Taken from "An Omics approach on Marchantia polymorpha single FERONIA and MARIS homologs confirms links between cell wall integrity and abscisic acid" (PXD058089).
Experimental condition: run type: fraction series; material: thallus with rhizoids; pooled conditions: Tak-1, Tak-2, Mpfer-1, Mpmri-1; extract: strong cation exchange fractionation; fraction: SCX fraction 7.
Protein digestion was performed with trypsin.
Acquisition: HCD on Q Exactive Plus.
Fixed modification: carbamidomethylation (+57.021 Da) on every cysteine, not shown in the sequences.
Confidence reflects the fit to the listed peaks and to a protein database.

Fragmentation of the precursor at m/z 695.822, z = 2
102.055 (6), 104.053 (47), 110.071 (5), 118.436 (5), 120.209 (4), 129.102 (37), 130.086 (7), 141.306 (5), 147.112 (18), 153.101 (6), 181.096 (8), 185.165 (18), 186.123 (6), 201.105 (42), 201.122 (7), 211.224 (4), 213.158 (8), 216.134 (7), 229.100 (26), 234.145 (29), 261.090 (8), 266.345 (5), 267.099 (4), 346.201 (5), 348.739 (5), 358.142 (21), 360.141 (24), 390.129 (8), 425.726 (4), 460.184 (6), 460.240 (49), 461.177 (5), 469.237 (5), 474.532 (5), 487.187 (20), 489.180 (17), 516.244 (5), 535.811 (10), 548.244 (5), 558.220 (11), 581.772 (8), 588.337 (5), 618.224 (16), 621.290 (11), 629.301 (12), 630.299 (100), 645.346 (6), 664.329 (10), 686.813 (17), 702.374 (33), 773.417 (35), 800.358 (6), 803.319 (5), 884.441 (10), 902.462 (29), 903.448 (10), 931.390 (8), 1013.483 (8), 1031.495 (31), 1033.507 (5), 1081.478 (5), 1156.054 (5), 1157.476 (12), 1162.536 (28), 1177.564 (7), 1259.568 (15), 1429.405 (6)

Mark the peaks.
E immonium at 102.055; M immonium at 104.053; y1-H2O at 129.102; y1-NH3 at 130.086; y1 at 147.112; GK internal at 186.123; a2 at 201.105; y2-H2O at 216.134; b2 at 229.100; y2 at 234.145; ME internal at 261.090; PME internal at 358.142; b3 at 360.141; MEE internal at 390.129; y4 at 460.240; PMEE internal at 487.187; b4 at 489.180; y10^2 at 516.244; PMEEA internal at 558.220; y11^2 at 581.772; y5 at 588.337; b5 at 618.224; y12-H2O^2 at 621.290; y12^2 at 630.299; y6 at 645.346; prec-H2O^2 at 686.813; y7 at 702.374; y8 at 773.417; y9-H2O at 884.441; y9 at 902.462; b9 at 931.390; y10-H2O at 1013.483; y10 at 1031.495; b11 at 1157.476; y11 at 1162.536

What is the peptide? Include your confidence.
MPMEEAGGKPESK
Assignment confidence: very strong

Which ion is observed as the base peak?
At m/z 630.299 the ion is y12^2, which denotes the last 12 residues (PMEEAGGKPESK), charge 2+.